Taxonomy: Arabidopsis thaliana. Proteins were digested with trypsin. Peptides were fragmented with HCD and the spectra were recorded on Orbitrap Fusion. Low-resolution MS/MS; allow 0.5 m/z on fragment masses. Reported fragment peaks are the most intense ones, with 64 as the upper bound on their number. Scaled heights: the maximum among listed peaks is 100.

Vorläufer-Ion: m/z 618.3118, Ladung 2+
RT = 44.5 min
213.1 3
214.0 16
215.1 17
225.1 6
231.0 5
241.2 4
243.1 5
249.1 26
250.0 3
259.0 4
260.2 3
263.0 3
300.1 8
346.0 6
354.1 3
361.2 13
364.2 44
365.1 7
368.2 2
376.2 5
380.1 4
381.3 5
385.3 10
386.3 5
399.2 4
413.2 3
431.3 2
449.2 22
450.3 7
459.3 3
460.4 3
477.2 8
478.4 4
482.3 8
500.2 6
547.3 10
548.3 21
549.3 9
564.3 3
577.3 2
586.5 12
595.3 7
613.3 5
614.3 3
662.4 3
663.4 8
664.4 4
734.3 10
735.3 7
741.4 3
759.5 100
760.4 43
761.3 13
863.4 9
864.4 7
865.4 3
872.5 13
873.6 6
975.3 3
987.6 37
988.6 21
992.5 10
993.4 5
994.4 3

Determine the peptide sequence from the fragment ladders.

Precursor m/z = 618.3118, charge = 2+, neutral mass = 1234.609 Da.

From a start of water plus a proton (19.018), the y ions read from the C-terminal end:
y2 260.2: +241.2 = a gap that could be K/Q + L/I
y3 361.2: +101.0 = T
y4 460.4: +99.2 = V
y5 547.3: +86.9 = S
y6 662.4: +115.1 = D
y7 759.5: +97.1 = P
y8 872.5: +113.0 = L/I
y9 987.6: +115.1 = D
The last y ion falls 248.0 short of MH+, which corresponds to a gap that could be F + T, or M(+15.99) + T

The b series is read from the N-terminus and starts from a proton (1.007):
b2 249.1: +248.1 = a gap that could be F + T, or M(+15.99) + T
b3 364.2: +115.1 = D
b4 477.2: +113.0 = L/I

These singly charged ions give only part of the sequence: [gap 248.1]DLPDSVT[gap 241.2]. Any L could be I.

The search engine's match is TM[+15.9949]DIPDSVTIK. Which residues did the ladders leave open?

- TM[+15.9949]: calculated 248.083, observed 248.1
- IK: calculated 241.179, observed 241.2
Peptide mass: 1234.612 Da (calculated).

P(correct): 99%
Assignments:
mz,ion
260.2,y2+ +IK
361.2,y3+ +T
460.4,y4+ +V
547.3,y5+ +S
662.4,y6+ +D
759.5,y7+ +P
872.5,y8+ +I
987.6,y9+ +D
249.1,b2+ +TM[+15.9949]
364.2,b3+ +D
477.2,b4+ +I
243.1,y2-NH3+
741.4,y7-H2O+
346.0,b3-H2O+
459.3,b4-H2O+
449.2,a4+
365.1,b3+ isotope
760.4,y7+ isotope
873.6,y8+ isotope
988.6,y9+ isotope